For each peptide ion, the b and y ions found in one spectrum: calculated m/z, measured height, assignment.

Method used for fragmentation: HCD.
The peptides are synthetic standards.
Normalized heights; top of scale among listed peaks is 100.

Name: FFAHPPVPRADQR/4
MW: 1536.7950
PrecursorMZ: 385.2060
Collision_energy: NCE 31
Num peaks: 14
175.119 6 y(1)
295.144 1 b(2)
303.178 62 y(2)
345.861 10 y(9)+++
371.701 6 y(6)++
391.548 7 y(10)+++
421.236 2 y(7)++
464.249 3 y(12)+++
469.762 32 y(8)++
489.242 1 y(4)
518.288 100 y(9)++
586.818 5 y(10)++
622.336 1 y(11)++
742.395 1 y(6)

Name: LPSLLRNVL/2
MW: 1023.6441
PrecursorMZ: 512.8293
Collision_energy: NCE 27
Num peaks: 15
132.102 3 y(1)
211.144 10 b(2)
298.176 4 b(3)
397.748 3 b(7)++
411.260 3 b(4)
447.282 16 b(8)++
456.287 100 y(8)++
501.314 5 y(4)
614.398 11 y(5)
680.445 1 b(6)
727.482 7 y(6)
794.488 2 b(7)
814.515 35 y(7)
893.557 2 b(8)
911.567 17 y(8)

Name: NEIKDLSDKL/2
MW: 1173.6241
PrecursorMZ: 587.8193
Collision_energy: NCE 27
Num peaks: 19
132.102 7 y(1)
244.093 100 b(2)
260.197 31 y(2)
357.177 36 b(3)
375.224 8 y(3)
409.735 4 y(7)++
462.256 17 y(4)
466.277 27 y(8)++
522.272 20 b(9)++
530.798 14 y(9)++
575.340 22 y(5)
600.299 21 b(5)
690.367 41 y(6)
713.383 18 b(6)
818.462 74 y(7)
915.442 51 b(8)
931.546 65 y(8)
1043.537 6 b(9)
1060.589 3 y(9)

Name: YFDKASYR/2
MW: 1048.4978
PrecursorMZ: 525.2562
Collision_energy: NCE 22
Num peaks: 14
175.119 5 y(1)
311.139 31 b(2)
312.677 5 y(5)++
370.190 43 y(6)++
425.214 18 y(3)
426.166 23 b(3)
443.725 45 y(7)++
496.251 57 y(4)
554.261 12 b(4)
624.346 32 y(5)
625.298 4 b(5)
739.373 100 y(6)
875.393 4 b(7)
886.442 11 y(7)

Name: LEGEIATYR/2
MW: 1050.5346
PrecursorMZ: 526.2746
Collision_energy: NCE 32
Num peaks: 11
175.119 3 y(1)
243.134 28 b(2)
300.155 8 b(3)
338.182 2 y(2)
429.198 6 b(4)
439.230 8 y(3)
510.267 25 y(4)
623.351 26 y(5)
752.394 6 y(6)
809.415 100 y(7)
938.458 25 y(8)